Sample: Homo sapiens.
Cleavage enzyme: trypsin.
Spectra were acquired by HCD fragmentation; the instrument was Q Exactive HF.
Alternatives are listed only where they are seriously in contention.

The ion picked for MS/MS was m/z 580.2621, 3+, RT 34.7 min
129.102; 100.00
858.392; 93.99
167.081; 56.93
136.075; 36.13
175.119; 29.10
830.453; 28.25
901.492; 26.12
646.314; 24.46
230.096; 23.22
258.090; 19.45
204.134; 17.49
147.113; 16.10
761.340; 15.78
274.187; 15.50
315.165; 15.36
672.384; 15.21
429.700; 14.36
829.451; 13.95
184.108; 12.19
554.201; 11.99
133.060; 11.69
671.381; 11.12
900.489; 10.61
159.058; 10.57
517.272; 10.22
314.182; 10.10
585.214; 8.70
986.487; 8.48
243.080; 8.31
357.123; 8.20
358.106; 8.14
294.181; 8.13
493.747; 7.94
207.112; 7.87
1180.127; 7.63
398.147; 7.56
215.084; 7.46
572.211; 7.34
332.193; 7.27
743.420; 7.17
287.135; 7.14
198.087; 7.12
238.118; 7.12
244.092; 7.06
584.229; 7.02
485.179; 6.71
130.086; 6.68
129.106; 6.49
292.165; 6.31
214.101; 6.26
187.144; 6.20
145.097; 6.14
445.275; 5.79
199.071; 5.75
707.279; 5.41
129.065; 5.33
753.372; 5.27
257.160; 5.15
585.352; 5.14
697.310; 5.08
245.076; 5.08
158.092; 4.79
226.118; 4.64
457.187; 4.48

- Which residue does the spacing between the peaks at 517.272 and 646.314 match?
  The gap amounts to 129.042; the matching residue is glutamate (E) at residue mass 129.043.

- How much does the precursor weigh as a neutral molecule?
  The neutral mass is 1737.764 Da, from (m/z − 1.00728) × 3.

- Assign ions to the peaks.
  [(136.075, "imm(Y)"), (158.092, "y1-NH3+"), (175.119, "y1+"), (243.080, "b2-NH3+"), (257.160, "y2-NH3+"), (274.187, "y2+"), (357.123, "b3-H2O+"), (358.106, "b3-NH3+"), (429.700, "y7++"), (485.179, "b4-H2O+"), (493.747, "y8++"), (517.272, "y4+"), (572.211, "b5-H2O+"), (585.214, "PDENE internal"), (646.314, "y5+"), (761.340, "y6+"), (858.392, "y7+"), (986.487, "y8+")]

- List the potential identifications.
  1) QMDQSYKPDENEVR [near certain, 99%]

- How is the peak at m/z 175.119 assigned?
  m/z 175.119 is y1+: the last residue (R), charge 1+.

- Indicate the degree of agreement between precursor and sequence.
  theoretical_mz=580.2615; error=+1.0 ppm.

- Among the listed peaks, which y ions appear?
  y1, y2, y4, y5, y6, y7 and y8.